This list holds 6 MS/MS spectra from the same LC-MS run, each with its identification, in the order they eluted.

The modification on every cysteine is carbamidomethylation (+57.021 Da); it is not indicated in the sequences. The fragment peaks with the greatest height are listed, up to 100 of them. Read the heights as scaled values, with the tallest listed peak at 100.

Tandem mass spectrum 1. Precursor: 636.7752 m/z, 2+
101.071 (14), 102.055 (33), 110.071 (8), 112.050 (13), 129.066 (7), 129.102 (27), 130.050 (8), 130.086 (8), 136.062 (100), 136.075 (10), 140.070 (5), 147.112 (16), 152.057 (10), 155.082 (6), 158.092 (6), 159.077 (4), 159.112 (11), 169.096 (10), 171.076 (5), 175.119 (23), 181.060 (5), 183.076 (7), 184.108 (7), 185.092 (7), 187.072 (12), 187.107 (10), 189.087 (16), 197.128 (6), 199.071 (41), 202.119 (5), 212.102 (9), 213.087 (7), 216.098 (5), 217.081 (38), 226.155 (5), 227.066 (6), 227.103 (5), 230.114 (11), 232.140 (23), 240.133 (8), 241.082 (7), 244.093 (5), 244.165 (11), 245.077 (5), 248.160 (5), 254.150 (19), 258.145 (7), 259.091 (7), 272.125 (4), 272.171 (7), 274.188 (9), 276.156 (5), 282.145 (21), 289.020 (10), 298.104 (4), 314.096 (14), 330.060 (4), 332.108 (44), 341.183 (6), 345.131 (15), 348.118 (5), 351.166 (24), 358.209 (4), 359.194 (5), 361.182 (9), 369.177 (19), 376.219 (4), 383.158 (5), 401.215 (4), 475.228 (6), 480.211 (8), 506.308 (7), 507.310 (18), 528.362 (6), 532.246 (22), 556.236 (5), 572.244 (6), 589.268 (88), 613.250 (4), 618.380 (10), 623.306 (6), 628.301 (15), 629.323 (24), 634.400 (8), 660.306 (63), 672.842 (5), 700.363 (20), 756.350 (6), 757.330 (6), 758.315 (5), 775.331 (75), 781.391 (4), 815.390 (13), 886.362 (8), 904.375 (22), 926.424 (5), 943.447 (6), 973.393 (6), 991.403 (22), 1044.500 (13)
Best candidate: [Gln->pyro-Glu]-QAVSEDAGGNEGR
How sure: firm
Peak identities: 101.07 immonium Q, 102.06 immonium E, 155.08 a2, 158.09 y1-NH3, 175.12 y1, 183.08 b2, 232.14 y2, 240.13 internal-AVS-H2O, 244.09 internal-DAG, 254.15 a3, 258.15 internal-AVS, 282.15 b3, 314.10 internal-SED-H2O, 332.11 internal-SED, 341.18 a4, 351.17 b4-H2O, 361.18 y3, 369.18 b4, 475.23 y4, 480.21 b5-H2O, 532.25 y5, 572.24 y6-NH3, 589.27 y6, 613.25 b6, 660.31 y7, 775.33 y8, 886.36 y9-H2O, 904.38 y9, 973.39 y10-H2O, 991.40 y10

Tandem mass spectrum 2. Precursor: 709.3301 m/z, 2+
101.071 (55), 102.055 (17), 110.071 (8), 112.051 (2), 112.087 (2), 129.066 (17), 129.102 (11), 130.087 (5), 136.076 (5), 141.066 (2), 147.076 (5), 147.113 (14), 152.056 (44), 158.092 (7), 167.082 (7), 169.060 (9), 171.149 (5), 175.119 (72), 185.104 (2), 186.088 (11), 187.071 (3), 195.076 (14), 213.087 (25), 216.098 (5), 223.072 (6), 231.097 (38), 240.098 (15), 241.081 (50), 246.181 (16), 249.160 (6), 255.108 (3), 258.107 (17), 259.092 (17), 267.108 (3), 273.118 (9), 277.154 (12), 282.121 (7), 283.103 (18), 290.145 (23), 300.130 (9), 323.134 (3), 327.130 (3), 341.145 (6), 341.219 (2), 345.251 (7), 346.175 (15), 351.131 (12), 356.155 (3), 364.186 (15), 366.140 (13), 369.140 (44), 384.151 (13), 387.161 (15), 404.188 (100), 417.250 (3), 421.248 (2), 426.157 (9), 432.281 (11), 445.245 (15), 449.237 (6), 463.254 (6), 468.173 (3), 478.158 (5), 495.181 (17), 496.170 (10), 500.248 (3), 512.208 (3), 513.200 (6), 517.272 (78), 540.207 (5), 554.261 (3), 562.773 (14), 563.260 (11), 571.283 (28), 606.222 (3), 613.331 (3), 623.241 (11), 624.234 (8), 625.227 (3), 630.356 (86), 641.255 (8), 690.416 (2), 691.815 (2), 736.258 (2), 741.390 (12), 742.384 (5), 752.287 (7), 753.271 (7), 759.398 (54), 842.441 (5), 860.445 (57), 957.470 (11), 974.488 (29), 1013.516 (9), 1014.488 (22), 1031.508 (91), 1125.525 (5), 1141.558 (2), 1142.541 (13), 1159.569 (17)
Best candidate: EEQGNTELINDR
How sure: firm
Peak identities: 101.07 immonium Q, 102.06 a1, 112.09 immonium R-NH3, 158.09 y1-NH3, 175.12 y1, 186.09 internal-QG, 216.10 internal-NT, 231.10 a2, 240.10 internal-EQ-H2O, 241.08 b2-H2O, 258.11 internal-EQ, 259.09 b2, 273.12 y2-NH3, 290.15 y2, 300.13 internal-QGN, 341.22 internal-LIN, 369.14 b3-H2O, 387.16 y3-NH3, 404.19 y3, 426.16 b4-H2O, 500.25 y4-NH3, 517.27 y4, 540.21 b5-H2O, 571.28 y10-H2O 2+, 613.33 y5-NH3, 630.36 y5, 641.26 b6-H2O, 741.39 y6-H2O, 759.40 y6, 842.44 y7-H2O, 860.45 y7, 957.47 y8-NH3, 974.49 y8, 1031.51 y9, 1141.56 y10-H2O, 1142.54 y10-NH3, 1159.57 y10

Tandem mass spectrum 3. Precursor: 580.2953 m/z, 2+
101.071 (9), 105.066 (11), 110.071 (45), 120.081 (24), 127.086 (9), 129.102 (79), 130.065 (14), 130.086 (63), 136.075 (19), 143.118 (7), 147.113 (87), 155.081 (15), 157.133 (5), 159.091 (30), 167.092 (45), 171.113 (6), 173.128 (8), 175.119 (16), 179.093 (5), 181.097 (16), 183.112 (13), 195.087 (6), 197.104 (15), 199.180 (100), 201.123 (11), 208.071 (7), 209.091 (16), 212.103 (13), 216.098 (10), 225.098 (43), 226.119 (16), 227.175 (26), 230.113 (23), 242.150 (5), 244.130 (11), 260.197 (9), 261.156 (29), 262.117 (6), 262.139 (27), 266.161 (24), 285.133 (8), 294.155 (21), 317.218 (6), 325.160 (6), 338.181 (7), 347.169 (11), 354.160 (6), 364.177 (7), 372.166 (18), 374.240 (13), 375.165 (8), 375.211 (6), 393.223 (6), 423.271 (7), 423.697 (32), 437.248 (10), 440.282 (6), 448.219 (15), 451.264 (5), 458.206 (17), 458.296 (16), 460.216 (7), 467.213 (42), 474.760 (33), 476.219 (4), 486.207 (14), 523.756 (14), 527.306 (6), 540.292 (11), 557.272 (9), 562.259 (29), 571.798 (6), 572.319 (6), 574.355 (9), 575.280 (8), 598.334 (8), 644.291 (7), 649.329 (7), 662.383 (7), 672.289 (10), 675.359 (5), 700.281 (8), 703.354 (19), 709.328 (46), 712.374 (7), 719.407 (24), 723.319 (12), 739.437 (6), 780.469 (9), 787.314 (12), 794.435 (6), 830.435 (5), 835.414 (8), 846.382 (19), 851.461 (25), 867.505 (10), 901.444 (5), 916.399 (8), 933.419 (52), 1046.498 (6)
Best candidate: LLSHFNWDK
How sure: firm
Peak identities: 110.07 immonium H, 120.08 immonium F, 129.10 y1-H2O, 130.09 y1-NH3, 147.11 y1, 159.09 immonium W, 173.13 internal-LS-CO, 183.11 internal-LS-H2O, 197.10 internal-SH-CO, 199.18 a2, 201.12 internal-LS, 225.10 internal-SH, 227.18 b2, 244.13 y2-H2O, 262.12 internal-FN, 262.14 y2, 285.13 internal-HF, 338.18 internal-LSH, 372.17 internal-SHF, 423.27 a4, 423.70 y6 2+, 448.22 y3, 451.26 b4, 458.21 y7-H2O 2+, 467.21 y7 2+, 486.21 internal-SHFN, 523.76 y8 2+, 562.26 y4, 598.33 b5, 709.33 y5, 712.37 b6, 846.38 y6, 916.40 y7-NH3, 933.42 y7, 1046.50 y8

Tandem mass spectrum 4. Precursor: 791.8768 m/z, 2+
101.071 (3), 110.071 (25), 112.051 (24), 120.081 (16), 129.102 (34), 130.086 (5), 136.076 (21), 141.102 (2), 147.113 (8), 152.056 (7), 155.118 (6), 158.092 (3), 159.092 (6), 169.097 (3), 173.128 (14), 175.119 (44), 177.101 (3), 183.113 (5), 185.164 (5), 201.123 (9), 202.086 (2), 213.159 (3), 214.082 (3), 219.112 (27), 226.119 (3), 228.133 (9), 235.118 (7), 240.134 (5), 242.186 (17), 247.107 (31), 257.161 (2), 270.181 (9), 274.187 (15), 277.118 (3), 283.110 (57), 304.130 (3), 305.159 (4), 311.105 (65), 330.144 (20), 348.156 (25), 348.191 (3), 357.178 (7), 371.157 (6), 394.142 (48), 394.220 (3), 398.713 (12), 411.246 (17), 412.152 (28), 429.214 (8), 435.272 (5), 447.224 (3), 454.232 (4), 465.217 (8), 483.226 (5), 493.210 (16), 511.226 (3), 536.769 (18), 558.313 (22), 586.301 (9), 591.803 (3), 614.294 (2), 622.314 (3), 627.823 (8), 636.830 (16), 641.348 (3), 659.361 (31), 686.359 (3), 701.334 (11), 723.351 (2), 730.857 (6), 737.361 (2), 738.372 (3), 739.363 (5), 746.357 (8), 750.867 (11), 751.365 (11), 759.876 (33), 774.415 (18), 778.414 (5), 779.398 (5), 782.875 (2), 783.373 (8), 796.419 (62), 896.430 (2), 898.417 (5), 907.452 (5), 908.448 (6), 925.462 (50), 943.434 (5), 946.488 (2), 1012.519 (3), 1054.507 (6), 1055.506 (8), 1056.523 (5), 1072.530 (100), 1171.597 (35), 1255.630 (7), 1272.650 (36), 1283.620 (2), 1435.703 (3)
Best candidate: M[Oxidation]YTVFEHTFHVR
How sure: firm
Peak identities: 110.07 immonium H, 120.08 immonium F, 136.08 immonium Y, 158.09 y1-NH3, 173.13 internal-TV-CO, 175.12 y1, 183.11 internal-TV-H2O, 201.12 internal-TV, 247.11 b2-CH4SO, 257.16 y2-NH3, 274.19 y2, 277.12 internal-FE, 283.11 a2, 311.11 b2, 348.16 b3-CH4SO, 348.19 internal-TVF, 394.14 b3-H2O, 394.22 y3-NH3, 398.71 y6 2+, 411.25 y3, 412.15 b3, 447.22 b4-CH4SO, 454.23 y7-H2O 2+, 483.23 a4, 493.21 b4-H2O, 511.23 b4, 536.77 y8 2+, 558.31 y4, 586.30 y9 2+, 627.82 y10-H2O 2+, 636.83 y10 2+, 641.35 y5-H2O, 659.36 y5, 759.88 prec-CH4SO 2+, 778.41 y6-H2O, 779.40 y6-NH3, 782.88 prec-H2O 2+, 796.42 y6, 907.45 y7-H2O, 908.45 y7-H2O isotope, 925.46 y7, 1055.51 y8-NH3, 1072.53 y8, 1171.60 y9, 1255.63 y10-NH3, 1272.65 y10, 1435.70 y11

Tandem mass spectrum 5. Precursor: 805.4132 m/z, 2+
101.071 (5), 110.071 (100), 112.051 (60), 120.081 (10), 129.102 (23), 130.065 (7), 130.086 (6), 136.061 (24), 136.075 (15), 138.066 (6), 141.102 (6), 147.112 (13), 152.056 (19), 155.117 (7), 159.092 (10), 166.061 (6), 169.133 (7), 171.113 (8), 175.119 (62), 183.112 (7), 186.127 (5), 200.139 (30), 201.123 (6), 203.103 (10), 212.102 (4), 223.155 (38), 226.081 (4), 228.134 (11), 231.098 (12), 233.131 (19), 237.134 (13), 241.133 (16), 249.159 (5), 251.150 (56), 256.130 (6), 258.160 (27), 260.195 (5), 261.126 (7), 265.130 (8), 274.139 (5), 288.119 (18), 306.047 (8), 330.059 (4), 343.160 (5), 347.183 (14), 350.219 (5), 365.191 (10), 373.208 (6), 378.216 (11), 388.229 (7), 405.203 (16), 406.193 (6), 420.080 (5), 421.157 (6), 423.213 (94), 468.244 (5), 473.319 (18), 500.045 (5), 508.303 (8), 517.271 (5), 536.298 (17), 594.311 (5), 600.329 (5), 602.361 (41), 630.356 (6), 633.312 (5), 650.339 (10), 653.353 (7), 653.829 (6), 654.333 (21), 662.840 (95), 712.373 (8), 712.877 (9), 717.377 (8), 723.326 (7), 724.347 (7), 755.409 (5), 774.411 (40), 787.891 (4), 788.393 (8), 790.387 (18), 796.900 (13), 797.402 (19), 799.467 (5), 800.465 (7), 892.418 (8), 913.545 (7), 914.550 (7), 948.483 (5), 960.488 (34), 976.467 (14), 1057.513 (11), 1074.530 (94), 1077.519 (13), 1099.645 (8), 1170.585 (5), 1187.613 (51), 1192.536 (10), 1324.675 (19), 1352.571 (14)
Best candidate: WVHLNWGDEGLKR
How sure: firm
Peak identities: 110.07 immonium H, 159.09 immonium W, 171.11 internal-GL, 175.12 y1, 200.14 internal-LN-CO, 223.16 internal-HL-CO, 228.13 internal-LN, 237.13 internal-VH, 251.15 internal-HL, 258.16 a2, 350.22 internal-VHL, 365.19 internal-HLN, 405.20 b3-H2O, 423.21 b3, 473.32 y4, 508.30 a4, 536.30 b4, 594.31 y10 2+, 602.36 y5, 633.31 b5-NH3, 650.34 b5, 653.83 y11-H2O 2+, 654.33 y11-NH3 2+, 662.84 y11 2+, 712.37 y12 2+, 712.88 y12 2+ isotope, 774.41 y7, 796.90 prec-NH3 2+, 797.40 prec-NH3 2+ isotope, 960.49 y8, 1057.51 y9-NH3, 1074.53 y9, 1170.59 y10-NH3, 1187.61 y10, 1324.68 y11

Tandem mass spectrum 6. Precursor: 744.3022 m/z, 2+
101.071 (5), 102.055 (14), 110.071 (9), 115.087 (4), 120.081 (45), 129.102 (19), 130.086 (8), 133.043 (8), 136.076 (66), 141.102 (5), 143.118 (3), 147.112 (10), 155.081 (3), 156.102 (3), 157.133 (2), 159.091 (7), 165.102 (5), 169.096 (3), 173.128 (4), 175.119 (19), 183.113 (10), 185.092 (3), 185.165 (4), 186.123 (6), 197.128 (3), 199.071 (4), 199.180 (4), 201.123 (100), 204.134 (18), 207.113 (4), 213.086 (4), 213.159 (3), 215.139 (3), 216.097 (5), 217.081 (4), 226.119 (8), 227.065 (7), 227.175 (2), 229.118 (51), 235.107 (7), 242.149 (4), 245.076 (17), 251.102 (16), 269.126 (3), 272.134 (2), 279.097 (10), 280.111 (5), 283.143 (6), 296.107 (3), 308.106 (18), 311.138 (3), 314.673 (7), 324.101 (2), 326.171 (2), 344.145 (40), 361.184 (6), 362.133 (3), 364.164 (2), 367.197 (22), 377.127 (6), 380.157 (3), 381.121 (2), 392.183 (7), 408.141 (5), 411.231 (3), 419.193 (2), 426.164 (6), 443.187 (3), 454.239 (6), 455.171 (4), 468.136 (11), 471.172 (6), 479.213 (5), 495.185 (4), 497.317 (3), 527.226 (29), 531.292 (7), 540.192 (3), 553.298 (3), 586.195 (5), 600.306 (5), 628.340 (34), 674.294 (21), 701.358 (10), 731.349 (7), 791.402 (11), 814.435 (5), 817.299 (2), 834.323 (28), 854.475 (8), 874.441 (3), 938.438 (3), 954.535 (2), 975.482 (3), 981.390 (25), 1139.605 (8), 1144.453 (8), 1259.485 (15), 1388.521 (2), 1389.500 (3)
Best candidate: VEDYFCFCYGK
How sure: firm
Peak identities: 102.06 immonium E, 120.08 immonium F, 129.10 y1-H2O, 130.09 y1-NH3, 133.04 immonium C(cam), 136.08 immonium Y, 147.11 y1, 186.12 y2-H2O, 201.12 a2, 204.13 y2, 217.08 internal-ED-CO, 227.07 internal-ED-H2O, 229.12 b2, 245.08 internal-ED, 251.10 internal-DY-CO, 279.10 internal-DY, 280.11 internal-FC-CO, 283.14 internal-YF-CO, 296.11 internal-CY-CO, 308.11 internal-FC, 311.14 internal-YF, 324.10 internal-CY, 344.15 b3, 367.20 y3, 381.12 internal-CYG, 408.14 internal-EDY, 426.16 internal-DYF, 455.17 internal-FCF, 468.14 internal-CFC, 471.17 internal-YFC, 527.23 y4, 586.20 internal-DYFC, 674.29 y5, 817.30 y6-NH3, 834.32 y6, 981.39 y7, 1144.45 y8, 1259.49 y9, 1388.52 y10

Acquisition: The specimen is from Homo sapiens. The sample: run type: fraction series; strain: HCCLM3; material: cells; health: hepatocellular carcinoma; method: Q Exactive, data-dependent LC-MS/MS. Fragmentation by HCD.